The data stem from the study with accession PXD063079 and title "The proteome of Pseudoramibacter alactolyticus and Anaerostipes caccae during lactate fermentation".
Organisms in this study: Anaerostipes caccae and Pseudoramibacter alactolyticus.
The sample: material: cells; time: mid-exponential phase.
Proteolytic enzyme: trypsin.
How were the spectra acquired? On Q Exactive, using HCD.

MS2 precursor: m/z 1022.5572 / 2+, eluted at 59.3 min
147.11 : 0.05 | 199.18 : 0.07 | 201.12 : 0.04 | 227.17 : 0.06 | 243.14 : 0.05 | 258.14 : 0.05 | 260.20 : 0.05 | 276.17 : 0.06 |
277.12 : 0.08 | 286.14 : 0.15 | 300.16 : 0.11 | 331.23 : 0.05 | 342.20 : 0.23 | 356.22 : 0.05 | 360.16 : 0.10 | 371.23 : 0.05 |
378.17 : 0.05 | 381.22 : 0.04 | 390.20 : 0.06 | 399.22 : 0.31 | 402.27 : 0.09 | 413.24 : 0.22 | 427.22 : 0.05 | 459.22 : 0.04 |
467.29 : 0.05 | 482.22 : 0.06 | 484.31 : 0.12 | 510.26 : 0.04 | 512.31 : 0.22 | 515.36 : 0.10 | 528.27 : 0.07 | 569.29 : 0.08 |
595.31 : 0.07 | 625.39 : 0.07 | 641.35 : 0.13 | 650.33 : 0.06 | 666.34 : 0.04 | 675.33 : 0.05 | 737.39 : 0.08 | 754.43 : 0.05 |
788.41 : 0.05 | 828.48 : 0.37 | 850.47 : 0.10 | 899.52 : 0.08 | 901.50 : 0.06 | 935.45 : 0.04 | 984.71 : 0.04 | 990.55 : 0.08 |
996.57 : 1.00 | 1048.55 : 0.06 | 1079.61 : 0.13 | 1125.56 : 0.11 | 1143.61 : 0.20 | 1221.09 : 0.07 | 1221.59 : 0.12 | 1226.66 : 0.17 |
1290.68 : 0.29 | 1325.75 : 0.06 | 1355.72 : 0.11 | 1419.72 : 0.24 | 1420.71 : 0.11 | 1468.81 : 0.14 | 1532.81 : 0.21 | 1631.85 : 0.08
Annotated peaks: 147.11 = y1, 260.20 = y2, 331.23 = y3, 402.27 = y4, 515.36 = y5, 828.48 = y8, 899.52 = y9, 996.57 = y10, 1143.61 = y11, 1290.68 = y12, 1419.72 = y13, 1532.81 = y14, 1631.85 = y15, 227.17 = b2, 342.20 = b3, 413.24 = b4, 512.31 = b5, 625.39 = b6, 754.43 = b7, 901.50 = b8, 1048.55 = b9, 1079.61 = y11-CH4SO, 1355.72 = y13-CH4SO, 1468.81 = y14-CH4SO, 199.18 = a2, 484.31 = a5, 990.55 = precursor-CH4SO²⁺, 243.14 = int(LE), 277.12 = int(EF), 286.14 = int(DAV), 300.16 = int(LDA), 390.20 = int(LEF), 399.22 = int(LDAV), 427.22 = int(PTDI), 482.22 = int(PAPTD), 569.29 = int(PTDIAA), 595.31 = int(PAPTDI)
Ranking:
  LLDAVLEFM[+15.9949]PAPTDIAAIK | 99%
Mods: oxidation on M9
Formula: C94H154N20O28S
Calculated mass: 2043.0962 Da
Mass error: +1.8 ppm
Matched intensity: 74%
Backbone bonds with an ion: 15 of 18
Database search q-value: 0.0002
Observed mass: 2043.100 Da